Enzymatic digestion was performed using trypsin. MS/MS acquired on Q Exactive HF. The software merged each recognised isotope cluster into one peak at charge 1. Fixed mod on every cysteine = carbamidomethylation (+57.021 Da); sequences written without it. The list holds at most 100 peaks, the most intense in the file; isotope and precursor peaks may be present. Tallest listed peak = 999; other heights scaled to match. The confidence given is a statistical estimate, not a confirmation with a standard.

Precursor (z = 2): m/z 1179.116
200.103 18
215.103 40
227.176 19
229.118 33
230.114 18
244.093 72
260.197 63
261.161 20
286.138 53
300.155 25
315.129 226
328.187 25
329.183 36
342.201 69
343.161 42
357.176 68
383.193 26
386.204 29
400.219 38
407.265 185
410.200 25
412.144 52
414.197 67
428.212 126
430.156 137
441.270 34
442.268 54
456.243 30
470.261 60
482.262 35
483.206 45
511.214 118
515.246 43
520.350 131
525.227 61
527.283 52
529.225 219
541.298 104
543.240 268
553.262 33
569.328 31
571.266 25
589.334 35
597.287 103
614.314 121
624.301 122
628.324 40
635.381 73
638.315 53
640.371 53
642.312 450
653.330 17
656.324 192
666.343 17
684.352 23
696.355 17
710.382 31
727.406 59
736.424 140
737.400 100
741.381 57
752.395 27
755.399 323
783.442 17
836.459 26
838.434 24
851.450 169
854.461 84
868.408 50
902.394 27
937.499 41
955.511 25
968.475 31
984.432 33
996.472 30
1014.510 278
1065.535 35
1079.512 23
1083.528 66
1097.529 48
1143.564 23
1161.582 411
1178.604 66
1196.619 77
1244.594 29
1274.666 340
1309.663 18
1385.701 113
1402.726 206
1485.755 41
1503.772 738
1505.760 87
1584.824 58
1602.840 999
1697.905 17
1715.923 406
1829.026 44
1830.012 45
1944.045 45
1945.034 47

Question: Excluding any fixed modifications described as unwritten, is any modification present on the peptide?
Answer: None.

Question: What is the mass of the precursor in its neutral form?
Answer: The value is 2356.217 Da, the product of (m/z − 1.00728) and 2.

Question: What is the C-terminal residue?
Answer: Lysine, K.

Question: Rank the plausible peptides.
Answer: VDAGADLIVTQLFYDTDIFLK (0.99)

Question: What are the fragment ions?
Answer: {"200.103": "AGA internal", "215.103": "b2", "227.176": "LI internal", "229.118": "DL internal", "230.114": "TQ internal", "244.093": "DAG internal", "260.197": "y2", "261.161": "LF internal", "286.138": "b3", "300.155": "ADL internal", "315.129": "DAGA internal", "329.183": "VTQ internal", "342.201": "DLI internal", "343.161": "b4", "357.176": "GADL internal", "386.204": "a5", "407.265": "y3", "414.197": "b5", "441.270": "DLIV internal", "442.268": "IVTQ internal", "511.214": "b6-18", "520.350": "y4", "529.225": "b6", "614.314": "a7", "624.301": "b7-18", "635.381": "y5", "642.312": "b7", "736.424": "y6", "752.395": "y12^2+", "755.399": "b8", "836.459": "b9-18", "851.450": "y7", "854.461": "b9", "937.499": "b10-18", "955.511": "b10", "1014.510": "y8", "1143.564": "y9-18", "1161.582": "y9", "1274.666": "y10", "1385.701": "y11-17", "1402.726": "y11", "1485.755": "y12-18", "1503.772": "y12", "1584.824": "y13-18", "1602.840": "y13", "1697.905": "y14-18", "1715.923": "y14", "1944.045": "y16", "1945.034": "y16 iso1"}

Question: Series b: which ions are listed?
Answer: b2, b3, b4, b5, b6, b7, b8, b9 and b10.

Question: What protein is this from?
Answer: Methylenetetrahydrofolate reductase (NADH) 1 (MTHFR1, Q9SE60), residues 183 to 203.

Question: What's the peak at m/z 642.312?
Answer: The ion observed at m/z 642.312 is b7. It represents the first 7 residues (VDAGADL), charge 1+.